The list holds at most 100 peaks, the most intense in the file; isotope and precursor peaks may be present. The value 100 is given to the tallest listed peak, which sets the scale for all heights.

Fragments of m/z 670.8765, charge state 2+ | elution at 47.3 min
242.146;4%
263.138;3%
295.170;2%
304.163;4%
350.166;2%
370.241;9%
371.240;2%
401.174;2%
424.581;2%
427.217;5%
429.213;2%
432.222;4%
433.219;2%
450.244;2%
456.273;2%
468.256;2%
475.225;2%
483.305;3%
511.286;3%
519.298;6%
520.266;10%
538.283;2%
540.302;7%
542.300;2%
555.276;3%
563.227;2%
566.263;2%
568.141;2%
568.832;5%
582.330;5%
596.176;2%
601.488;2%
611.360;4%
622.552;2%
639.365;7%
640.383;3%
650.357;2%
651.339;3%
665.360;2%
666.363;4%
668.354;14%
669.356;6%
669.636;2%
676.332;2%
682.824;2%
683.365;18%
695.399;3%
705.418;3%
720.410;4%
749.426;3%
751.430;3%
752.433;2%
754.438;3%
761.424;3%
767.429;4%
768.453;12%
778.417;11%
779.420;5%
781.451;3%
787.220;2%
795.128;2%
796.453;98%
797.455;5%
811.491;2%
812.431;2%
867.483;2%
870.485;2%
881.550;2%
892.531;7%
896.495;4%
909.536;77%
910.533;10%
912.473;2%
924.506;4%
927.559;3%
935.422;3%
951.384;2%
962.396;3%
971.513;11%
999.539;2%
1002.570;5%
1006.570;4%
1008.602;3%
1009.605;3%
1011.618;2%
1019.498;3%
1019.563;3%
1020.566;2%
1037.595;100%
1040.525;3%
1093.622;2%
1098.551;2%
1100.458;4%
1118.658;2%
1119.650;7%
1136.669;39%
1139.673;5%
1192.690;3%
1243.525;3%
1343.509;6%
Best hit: KIQPDTIIQVW
Confidence: 99%
Lower-ranked matches: nothing close
PTMs: none | Elemental formula: C63H101N15O17 | Intensity explained: 68% | Cleavages seen: 7 of 10 | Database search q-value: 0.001 | Protein's organism: Homo sapiens | Precursor neutral mass: 1339.738 Da
Annotated peaks: internal-IQ (242.146), y2 (304.163), b3 (370.241), b3 M+1 (371.240), internal-PDTI (427.217), y3 (432.222), y3 M+1 (433.219), internal-TIIQ (456.273), b9(2+) (519.298), internal-PDTII (540.302), b10(2+) (568.832), b5 (582.330), b6-H2O (665.360), internal-PDTIIQ (668.354), internal-PDTIIQ M+1 (669.356), b6 (683.365), a7 (768.453), b7 (796.453), b7 M+1 (797.455), a8 (881.550), b8 (909.536), b8 M+1 (910.533), y8 (971.513), a9 (1009.605), b9-H2O (1019.563), b9-H2O M+1 (1020.566), b9 (1037.595), b10-H2O (1118.658), b10-NH3 (1119.650), b10 (1136.669)

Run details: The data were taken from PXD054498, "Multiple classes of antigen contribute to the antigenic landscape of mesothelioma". The material is from Homo sapiens. Sample details: material: pleural effusion cells; clinical group: epithelioid malignant pleural mesothelioma; extract: HLA class I peptides (W6/32 immunoprecipitation). The samples were not digested with a protease. Data were collected on Bruker Daltonics timsTOF series.